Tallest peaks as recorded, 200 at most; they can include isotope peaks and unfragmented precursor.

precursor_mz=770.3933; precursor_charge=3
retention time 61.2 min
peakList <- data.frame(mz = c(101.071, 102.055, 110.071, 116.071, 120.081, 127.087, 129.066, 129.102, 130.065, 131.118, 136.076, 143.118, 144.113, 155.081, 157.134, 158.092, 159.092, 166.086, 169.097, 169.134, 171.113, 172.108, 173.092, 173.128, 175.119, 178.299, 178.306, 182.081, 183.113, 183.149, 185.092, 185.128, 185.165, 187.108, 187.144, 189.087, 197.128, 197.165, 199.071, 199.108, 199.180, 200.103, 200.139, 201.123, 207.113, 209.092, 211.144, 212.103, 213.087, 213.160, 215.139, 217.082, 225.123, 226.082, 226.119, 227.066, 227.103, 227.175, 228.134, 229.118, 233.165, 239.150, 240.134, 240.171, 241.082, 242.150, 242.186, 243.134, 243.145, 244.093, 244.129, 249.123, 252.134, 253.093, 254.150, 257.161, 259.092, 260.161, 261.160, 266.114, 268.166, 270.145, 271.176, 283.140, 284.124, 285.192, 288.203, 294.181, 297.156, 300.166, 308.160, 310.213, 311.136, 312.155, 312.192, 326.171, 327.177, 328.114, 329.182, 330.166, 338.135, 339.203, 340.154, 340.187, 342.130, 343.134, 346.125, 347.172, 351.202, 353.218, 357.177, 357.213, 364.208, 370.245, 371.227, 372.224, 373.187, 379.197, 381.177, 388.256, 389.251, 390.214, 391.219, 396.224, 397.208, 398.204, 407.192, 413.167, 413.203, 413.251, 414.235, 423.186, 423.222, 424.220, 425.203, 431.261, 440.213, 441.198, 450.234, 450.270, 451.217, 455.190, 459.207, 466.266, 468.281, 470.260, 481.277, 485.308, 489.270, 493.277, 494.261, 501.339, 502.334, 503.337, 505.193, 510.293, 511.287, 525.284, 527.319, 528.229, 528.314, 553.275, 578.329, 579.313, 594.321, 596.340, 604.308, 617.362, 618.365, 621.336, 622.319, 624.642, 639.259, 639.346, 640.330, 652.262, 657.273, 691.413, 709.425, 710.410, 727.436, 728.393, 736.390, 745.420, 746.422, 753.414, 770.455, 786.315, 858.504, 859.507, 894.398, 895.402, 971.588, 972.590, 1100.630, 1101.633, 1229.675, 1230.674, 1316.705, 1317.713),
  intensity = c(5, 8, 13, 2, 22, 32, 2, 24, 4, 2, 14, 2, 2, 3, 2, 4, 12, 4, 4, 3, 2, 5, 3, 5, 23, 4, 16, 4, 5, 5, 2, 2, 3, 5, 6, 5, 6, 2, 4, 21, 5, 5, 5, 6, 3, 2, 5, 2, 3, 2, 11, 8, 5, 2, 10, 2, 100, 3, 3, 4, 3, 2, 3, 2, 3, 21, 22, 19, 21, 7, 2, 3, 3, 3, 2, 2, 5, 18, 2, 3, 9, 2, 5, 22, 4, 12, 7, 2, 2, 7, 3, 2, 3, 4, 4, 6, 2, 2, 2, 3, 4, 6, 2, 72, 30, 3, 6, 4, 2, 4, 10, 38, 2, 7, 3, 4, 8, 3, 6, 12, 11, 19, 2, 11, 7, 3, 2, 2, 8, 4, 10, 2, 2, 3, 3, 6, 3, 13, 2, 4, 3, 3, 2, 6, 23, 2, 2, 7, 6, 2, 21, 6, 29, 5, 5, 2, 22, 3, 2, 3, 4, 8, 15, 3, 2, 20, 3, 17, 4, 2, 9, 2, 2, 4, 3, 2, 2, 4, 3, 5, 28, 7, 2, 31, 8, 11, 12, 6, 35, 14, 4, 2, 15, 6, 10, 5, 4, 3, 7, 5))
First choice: AK[+43.0058]FYPEDVSEEIIQDITLR
Chance of being right: 75%
Other contenders: [+43.0058]-AKFYPEDVSEEIIQDITLR (prob. 15%)
From protein: Moesin/ezrin/radixin homolog 1 (O3P69_005045, A0AAW0U9Q2)
Residues: 195-213
Protein's organism: Scylla paramamosain
Neutral mass: 2308.158 Da
Fragment annotation under the best match:
858.50	y7
745.42	y6
342.13	int. PED
502.33	y4
175.12	y1
120.08	imm F
243.15	b2
390.21	b3
617.36	y5
971.59	y8
136.08	imm Y
859.51	y7 M+1
441.20	int. PEDV
389.25	y3
1100.63	y9
357.18	int. IQD
226.12	b2-NH3
373.19	b3-NH3
102.06	imm E
746.42	y6 M+1
553.28	b4
728.39	y6-NH3
1316.71	y11
485.31	y4-NH3
288.20	y2
972.59	y8 M+1
346.13	int. SEE
271.18	y2-NH3
505.19	int. YPED
101.07	imm Q
503.34	y4 M+1
1101.63	y9 M+1
1317.71	y11 M+1
894.40	b7
312.16	int. DIT-H2O
1229.68	y10
158.09	y1-NH3
372.22	y3-NH3
618.37	y5 M+1
343.13	int. PED M+1
528.23	int. PEDVS
330.17	int. DIT
1230.67	y10 M+1
525.28	a4
391.22	b3 M+1
459.21	int. SEEI
328.11	int. SEE-H2O
470.26	int. IIQD
364.21	y6-H2O(2+)
657.27	int. PEDVSE
895.40	b7 M+1

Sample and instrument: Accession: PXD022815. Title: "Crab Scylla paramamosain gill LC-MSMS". Taxonomy: Scylla paramamosain. Protein cleavage by trypsin. Spectra were recorded on Orbitrap Fusion Lumos using HCD fragmentation.